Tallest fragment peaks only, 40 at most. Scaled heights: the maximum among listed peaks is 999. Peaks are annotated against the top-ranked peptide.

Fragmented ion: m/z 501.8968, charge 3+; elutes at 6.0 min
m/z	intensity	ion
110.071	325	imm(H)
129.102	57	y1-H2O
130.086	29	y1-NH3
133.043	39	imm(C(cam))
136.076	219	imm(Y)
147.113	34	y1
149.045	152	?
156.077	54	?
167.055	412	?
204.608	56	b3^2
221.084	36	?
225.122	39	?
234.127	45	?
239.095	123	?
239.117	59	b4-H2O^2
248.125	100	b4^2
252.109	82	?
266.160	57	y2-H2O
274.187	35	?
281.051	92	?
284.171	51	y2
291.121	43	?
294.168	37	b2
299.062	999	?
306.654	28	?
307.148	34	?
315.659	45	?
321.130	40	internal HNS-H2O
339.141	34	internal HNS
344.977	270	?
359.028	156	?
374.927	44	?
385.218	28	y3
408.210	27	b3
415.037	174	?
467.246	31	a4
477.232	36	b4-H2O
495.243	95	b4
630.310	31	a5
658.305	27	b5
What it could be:
#1 RHNSYTC[Carbamidomethyl]EATHK [99%]
Modifications: carbamidomethylation on C7; Molecular formula: C61H94N22O21S; Error: +0.1 ppm; Explained intensity: 33%; Backbone bonds with an ion: 7 of 11; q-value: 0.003; Observed mass: 1502.669 Da

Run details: The digestion used trypsin. Spectra from Q Exactive, fragmentation method HCD.